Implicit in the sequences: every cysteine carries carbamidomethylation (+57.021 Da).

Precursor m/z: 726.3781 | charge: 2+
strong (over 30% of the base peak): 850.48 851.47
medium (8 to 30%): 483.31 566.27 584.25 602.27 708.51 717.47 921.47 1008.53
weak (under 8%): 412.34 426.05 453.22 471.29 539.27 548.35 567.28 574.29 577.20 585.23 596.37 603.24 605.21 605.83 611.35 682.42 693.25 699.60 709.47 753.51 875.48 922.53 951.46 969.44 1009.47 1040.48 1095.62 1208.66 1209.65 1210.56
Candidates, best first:
1. LEGGSSAPAAQAPAPK (prob. 0.99)
Mass error: +0.0 ppm
Matched intensity: 81%
Source protein: Elongation factor 1-delta (CGI_10000905, K1QWN2)
Location: 50-65
Taxon: Magallana gigas
Observed mass: 1450.742 Da
Fragment matches: 850.48 [y9] | 851.47 [y9 13C] | 717.47 [parent-H2O^2+] | 584.25 [b7-H2O] | 602.27 [b7] | 921.47 [y10] | 483.31 [y5] | 1008.53 [y11] | 1209.65 [y14] | 412.34 [y4] | 969.44 [b11] | 682.42 [y7] | 1208.66 [b14] | 922.53 [y10 13C] | 1009.47 [y11 13C] | 1210.56 [y14 13C] | 1095.62 [y12] | 1040.48 [b12] | 611.35 [y6] | 951.46 [b11-H2O] | 603.24 [b7 13C] | 574.29 [a7] | 548.35 [y12^2+] | 753.51 [y8]

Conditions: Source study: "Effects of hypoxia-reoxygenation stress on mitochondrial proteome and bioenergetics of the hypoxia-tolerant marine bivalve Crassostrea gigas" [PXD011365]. Sample organism: Magallana gigas. Sample conditions: material: gill mitochondria; extract: phosphoprotein-enriched mitochondrial proteins. Protease used: trypsin. Acquired with CID fragmentation. Fragment masses are of low resolution, good to about 0.5 m/z.